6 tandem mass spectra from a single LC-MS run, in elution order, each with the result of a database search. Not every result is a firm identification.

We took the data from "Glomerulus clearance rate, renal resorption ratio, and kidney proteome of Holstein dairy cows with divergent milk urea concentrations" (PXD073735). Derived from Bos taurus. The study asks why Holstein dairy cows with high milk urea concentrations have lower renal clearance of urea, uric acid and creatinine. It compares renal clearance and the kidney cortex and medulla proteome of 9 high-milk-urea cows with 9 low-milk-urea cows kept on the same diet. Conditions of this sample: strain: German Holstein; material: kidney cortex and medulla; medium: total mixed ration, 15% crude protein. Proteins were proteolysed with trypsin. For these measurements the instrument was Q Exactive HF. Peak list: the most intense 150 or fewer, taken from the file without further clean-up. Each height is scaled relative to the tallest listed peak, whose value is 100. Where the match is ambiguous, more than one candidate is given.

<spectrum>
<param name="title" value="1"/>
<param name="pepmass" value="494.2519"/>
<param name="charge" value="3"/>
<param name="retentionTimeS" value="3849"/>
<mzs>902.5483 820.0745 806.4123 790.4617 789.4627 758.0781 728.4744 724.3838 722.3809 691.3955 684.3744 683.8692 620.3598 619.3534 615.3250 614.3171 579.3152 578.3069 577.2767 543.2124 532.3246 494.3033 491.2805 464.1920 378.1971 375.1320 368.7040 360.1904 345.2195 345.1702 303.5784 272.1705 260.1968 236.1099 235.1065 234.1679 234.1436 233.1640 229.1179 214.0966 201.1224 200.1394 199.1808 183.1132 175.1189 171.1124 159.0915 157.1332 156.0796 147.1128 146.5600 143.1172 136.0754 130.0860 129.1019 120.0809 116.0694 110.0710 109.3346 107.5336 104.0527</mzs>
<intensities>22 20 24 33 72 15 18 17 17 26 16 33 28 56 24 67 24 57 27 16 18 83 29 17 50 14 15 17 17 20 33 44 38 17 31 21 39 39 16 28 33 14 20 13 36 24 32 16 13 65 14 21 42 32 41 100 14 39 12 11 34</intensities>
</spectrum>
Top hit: ISMQDVDLSLGSSK at M+1
Est. probability: 0.99
Other contenders: none in contention
Elemental formula: C61H106N16O24S | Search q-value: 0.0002
Marked peaks:
147.1128  y1
578.3069  y6
378.1971  y4
129.1019  y1-H2O
234.1436  y2
104.0527  immonium M
201.1224  b2
130.0860  y1-NH3
491.2805  y5
691.3955  y7
579.3152  y6 isotope
360.1904  y4-H2O
375.1320  internal MQD
183.1132  b2-H2O

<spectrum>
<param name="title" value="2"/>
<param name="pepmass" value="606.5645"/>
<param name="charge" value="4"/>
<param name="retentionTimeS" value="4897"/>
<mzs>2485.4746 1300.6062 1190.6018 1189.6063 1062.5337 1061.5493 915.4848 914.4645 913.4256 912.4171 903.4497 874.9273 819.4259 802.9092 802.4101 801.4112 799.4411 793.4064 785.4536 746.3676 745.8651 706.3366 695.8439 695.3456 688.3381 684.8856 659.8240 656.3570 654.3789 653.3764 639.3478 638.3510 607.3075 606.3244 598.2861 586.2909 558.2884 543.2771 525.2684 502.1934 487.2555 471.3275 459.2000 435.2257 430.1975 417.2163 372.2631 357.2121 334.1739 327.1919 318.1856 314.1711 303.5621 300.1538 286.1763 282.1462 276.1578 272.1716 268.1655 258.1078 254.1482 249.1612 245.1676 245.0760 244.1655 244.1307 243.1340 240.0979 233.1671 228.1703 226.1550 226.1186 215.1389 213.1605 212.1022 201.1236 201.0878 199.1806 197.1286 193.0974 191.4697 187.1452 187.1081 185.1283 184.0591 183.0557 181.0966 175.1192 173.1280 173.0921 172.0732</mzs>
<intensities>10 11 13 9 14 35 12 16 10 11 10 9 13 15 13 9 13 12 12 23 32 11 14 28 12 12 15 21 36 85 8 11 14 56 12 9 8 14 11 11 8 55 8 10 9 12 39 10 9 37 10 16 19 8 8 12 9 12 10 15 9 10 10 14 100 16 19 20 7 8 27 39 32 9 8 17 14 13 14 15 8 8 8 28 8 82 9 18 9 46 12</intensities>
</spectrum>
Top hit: no reliable match

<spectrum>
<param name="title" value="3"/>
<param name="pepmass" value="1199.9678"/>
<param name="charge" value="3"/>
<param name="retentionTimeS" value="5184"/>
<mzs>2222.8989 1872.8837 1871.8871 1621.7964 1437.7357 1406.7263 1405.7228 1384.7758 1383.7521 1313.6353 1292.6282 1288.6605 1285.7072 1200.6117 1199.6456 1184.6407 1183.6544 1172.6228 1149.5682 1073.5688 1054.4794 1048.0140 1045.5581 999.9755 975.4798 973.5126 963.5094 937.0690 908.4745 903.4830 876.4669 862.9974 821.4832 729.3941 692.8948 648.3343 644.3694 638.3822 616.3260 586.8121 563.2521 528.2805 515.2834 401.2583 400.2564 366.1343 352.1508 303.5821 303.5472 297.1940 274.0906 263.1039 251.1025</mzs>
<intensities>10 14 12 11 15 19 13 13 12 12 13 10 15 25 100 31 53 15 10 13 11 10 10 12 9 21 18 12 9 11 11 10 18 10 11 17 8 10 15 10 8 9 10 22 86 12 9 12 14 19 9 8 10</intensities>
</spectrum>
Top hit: SYTPAKPSQLVIVINIYSSELDDVSFITDPGVK at M+2
Est. probability: 0.99
Other contenders: none in contention
Elemental formula: C164H259N37O53 | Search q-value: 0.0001
Marked peaks:
400.2564  y4
401.2583  y4 isotope
1406.7263  y13 isotope
297.1940  internal PAK
963.5094  y9
648.3343  b6
1172.6228  b11
1285.7072  b12
616.3260  y6
1872.8837  y17 isotope
1292.6282  y12
1405.7228  y13
1073.5688  b10
1384.7758  b13
1871.8871  y17
1621.7964  y15
692.8948  b13++
876.4669  y8
638.3822  internal PSQLVI
862.9974  b16++
251.1025  b2
515.2834  y5
586.8121  b11++
1045.5581  y10-NH3
528.2805  b10-H2O++
352.1508  b3

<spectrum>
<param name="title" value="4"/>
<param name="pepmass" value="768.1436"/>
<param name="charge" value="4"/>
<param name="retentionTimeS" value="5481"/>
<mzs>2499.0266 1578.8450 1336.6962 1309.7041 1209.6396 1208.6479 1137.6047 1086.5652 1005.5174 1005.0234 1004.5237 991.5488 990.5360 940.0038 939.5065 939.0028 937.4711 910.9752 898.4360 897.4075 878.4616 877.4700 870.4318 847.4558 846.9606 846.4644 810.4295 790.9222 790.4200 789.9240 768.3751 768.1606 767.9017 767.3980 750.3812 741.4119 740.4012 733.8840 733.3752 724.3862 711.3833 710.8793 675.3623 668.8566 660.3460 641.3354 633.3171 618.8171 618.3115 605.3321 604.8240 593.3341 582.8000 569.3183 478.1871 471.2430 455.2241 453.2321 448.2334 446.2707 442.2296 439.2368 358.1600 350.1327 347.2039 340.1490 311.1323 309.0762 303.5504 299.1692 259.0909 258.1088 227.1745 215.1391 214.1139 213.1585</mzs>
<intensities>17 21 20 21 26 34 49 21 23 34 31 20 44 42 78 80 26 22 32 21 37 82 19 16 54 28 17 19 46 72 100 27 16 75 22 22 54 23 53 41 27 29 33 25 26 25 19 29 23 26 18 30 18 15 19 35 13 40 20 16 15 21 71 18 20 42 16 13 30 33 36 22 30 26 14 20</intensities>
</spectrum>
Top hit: EEVLIGAGEYMGQLLEQAFLHFFVTAR at M+1
Est. probability: 0.99
Other contenders: none in contention
Elemental formula: C142H214N34O40S | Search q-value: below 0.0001
Marked peaks:
877.4700  y7
939.0028  y16++
939.5065  y16++ isotope
789.9240  y13++
358.1600  b3
740.4012  y6
846.9606  y14++ isotope
733.3752  y12++
1137.6047  y9
790.4200  y13++ isotope
990.5360  y8
340.1490  b3-H2O
940.0038  y16++ 2nd isotope
724.3862  y18+++
453.2321  b4-H2O
259.0909  b2
471.2430  b4
1005.0234  y17++ isotope
1208.6479  y10
299.1692  internal GQL
898.4360  b9
1004.5237  y17++
593.3341  y5
227.1745  internal LI
846.4644  y14++
660.3460  y11-NH3++
668.8566  y11++
641.3354  b6
1005.5174  y17++ 2nd isotope
258.1088  internal EQ
1578.8450  y13
439.2368  y7++
213.1585  internal VL
347.2039  y3
1336.6962  y11
790.9222  y13++ 2nd isotope
604.8240  y10++
350.1327  internal GEY
847.4558  y14++ 2nd isotope
446.2707  y4
569.3183  y9++
442.2296  internal LEQA

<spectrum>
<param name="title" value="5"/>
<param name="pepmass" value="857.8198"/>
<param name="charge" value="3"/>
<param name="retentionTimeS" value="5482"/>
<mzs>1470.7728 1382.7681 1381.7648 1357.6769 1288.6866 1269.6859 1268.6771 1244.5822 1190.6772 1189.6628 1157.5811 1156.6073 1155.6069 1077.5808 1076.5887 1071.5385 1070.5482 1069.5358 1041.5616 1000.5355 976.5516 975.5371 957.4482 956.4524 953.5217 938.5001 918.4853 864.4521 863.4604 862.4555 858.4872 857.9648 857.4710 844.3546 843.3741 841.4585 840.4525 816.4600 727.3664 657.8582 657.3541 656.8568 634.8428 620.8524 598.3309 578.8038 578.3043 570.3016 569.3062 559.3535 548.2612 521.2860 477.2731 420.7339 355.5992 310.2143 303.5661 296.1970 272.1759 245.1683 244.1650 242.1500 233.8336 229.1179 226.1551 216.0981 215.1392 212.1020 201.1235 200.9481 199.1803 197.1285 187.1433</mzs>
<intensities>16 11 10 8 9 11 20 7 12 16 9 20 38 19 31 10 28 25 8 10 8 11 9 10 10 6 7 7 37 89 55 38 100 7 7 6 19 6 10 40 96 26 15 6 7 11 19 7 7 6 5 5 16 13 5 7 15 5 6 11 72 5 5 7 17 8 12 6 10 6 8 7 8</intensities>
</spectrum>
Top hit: REALQELLSDIIITLPMLQFAR at M+1
Est. probability: 0.99
Other contenders: none in contention
Elemental formula: C116H196N30O33S | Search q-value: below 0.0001
Marked peaks:
862.4555  y7
1155.6069  b10
863.4604  y7 isotope
1076.5887  y9
1156.6073  b10 isotope
1268.6771  b11
840.4525  b7
578.3043  b10++
1189.6628  y10
477.2731  b8++
634.8428  b11++
420.7339  b7++
578.8038  b10++ isotope
1382.7681  b12 isotope
975.5371  y8
1269.6859  b11 isotope
1381.7648  b12
953.5217  b8
727.3664  b6
569.3062  b10-H2O++
598.3309  b5
841.4585  b7 isotope
521.2860  y4

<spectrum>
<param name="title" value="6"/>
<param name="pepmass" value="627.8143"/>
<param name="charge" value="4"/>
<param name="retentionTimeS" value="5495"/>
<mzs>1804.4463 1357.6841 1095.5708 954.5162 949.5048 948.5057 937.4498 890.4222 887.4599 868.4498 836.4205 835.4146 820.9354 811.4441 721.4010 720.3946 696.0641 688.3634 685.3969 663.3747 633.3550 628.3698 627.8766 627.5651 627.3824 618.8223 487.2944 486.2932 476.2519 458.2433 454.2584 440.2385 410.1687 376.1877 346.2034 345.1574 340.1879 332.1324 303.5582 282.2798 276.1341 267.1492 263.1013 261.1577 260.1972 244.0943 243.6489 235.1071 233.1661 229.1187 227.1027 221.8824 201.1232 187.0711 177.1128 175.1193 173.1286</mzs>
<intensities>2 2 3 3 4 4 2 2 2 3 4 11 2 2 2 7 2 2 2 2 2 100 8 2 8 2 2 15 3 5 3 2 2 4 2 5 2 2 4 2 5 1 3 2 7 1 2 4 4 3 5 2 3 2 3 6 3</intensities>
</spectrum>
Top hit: FQSILADDFLDFFLDSFPELK at M+1
Est. probability: 0.99
Other contenders: none in contention
Elemental formula: C121H171N23O35 | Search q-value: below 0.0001
Marked peaks:
486.2932  y4
835.4146  y7
260.1972  y2
720.3946  y6
276.1341  b2
227.1027  internal PE
345.1574  b3-H2O
458.2433  b4-H2O
376.1877  internal DFL
235.1071  internal SF
836.4205  precursor+++
949.5048  y8 isotope
948.5057  y8
233.1661  internal FL-CO
201.1232  internal SI
263.1013  internal DF
476.2519  b4
229.1187  internal LD
173.1286  internal SI-CO
1095.5708  y9
187.0711  internal AD
340.1879  internal PEL
890.4222  b8
633.3550  y5
487.2944  y4 isotope
1357.6841  y11
627.5651  precursor++++
410.1687  internal DFF
261.1577  internal FL
243.6489  y4++
721.4010  y6 isotope